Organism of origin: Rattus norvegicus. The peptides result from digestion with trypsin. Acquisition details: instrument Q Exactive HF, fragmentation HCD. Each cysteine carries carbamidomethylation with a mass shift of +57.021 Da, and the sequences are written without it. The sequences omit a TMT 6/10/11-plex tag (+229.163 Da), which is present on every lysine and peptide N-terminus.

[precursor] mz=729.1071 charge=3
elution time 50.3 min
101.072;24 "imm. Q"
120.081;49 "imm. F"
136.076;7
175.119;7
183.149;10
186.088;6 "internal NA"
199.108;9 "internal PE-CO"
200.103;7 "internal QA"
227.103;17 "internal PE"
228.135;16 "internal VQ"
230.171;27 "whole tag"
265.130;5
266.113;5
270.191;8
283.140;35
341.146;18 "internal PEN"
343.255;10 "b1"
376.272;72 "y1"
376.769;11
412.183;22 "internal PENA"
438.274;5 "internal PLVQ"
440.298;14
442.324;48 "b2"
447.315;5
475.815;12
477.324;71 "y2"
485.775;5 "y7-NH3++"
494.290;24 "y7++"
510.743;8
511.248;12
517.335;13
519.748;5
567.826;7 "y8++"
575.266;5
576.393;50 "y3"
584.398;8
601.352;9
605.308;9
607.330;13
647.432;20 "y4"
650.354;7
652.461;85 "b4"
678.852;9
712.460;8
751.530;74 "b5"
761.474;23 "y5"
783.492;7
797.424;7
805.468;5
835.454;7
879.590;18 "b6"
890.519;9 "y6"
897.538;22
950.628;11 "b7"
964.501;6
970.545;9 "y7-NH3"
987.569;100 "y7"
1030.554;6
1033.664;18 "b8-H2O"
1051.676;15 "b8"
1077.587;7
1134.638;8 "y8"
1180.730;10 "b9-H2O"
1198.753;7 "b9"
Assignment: LVPLVQATFPENAVTK
Assignment confidence: confident
Monoisotopic mass: 2184.2924 Da
Bonds covered: 14 of 15
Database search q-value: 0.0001
Organism: Rattus norvegicus
Precursor neutral mass: 2184.299 Da
Order not fixed by the main ion series: P3-L4